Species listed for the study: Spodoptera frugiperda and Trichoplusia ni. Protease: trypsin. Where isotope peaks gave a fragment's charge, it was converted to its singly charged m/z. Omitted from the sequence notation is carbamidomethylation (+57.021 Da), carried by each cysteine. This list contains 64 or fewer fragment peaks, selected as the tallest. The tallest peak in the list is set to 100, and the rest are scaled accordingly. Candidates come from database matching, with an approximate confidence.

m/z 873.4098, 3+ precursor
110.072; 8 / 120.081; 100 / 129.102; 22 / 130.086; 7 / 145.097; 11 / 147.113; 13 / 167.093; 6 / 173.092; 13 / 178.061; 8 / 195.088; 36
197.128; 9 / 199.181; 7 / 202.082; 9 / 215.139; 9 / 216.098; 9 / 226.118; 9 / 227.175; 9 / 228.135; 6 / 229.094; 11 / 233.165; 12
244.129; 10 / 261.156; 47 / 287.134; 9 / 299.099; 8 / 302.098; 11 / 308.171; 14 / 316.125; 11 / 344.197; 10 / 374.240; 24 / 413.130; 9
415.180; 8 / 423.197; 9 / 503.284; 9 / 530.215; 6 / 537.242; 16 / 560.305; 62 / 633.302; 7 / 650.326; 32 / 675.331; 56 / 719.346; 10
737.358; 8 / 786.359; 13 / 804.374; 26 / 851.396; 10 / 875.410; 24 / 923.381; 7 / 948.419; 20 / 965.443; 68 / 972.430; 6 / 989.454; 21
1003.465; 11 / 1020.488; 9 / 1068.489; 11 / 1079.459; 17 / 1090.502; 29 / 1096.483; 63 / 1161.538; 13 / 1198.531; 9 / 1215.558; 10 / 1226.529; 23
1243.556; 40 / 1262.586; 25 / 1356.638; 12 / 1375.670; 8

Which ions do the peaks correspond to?
immonium F (120.081) | b9 (965.443) | b10 (1096.483) | y5 (560.305) | y6 (675.331) | y2 (261.156) | b11 (1243.556) | b2 (195.088) | b6 (650.326) | y10 (1090.502) | y7 (804.374) | y12 (1262.586) | y3 (374.240) | y8 (875.410) | b11-NH3 (1226.529) | y1-H2O (129.102) | y9 (989.454) | b9-NH3 (948.419) | b10-NH3 (1079.459) | b5 (537.242) | b3 (308.171) | y1 (147.113) | y11 (1161.538) | int. TA (173.092) | y7-H2O (786.359) | b12 (1356.638) | a10 (1068.489) | int. SNN (316.125) | int. EN[Deamidated]G (302.098) | int. NN (229.094) | int. TA-CO (145.097) | b7-H2O (719.346) | b8 (851.396) | y2-NH3 (244.129) | a11 (1215.558) | b4 (423.197) | int. ATN (287.134) | y4 (503.284) | int. TN (216.098) | int. IT (215.139) | int. IT-H2O (197.128) | int. SN (202.082) | int. N[Deamidated]GEL (415.180) | b7 (737.358) | y13 (1375.670) | immonium H (110.072) | y1-NH3 (130.086) | b6-NH3 (633.302) | int. NI (228.135) | y9-NH3 (972.430) | a2 (167.093)

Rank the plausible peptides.
1) GHLDNISNNMFITATNAEN[Deamidated]GELNK 99%

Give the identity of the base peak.
At m/z 120.081: immonium F, corresponding to the immonium ion of phenylalanine.

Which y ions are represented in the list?
y1, y2, y3, y4, y5, y6, y7, y8, y9, y10, y11, y12 and y13.

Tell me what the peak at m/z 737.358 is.
Peak m/z 737.358 -> b7: the first 7 residues (GHLDNIS), charge 1+.

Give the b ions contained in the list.
b2, b3, b4, b5, b6, b7, b8, b9, b10, b11 and b12.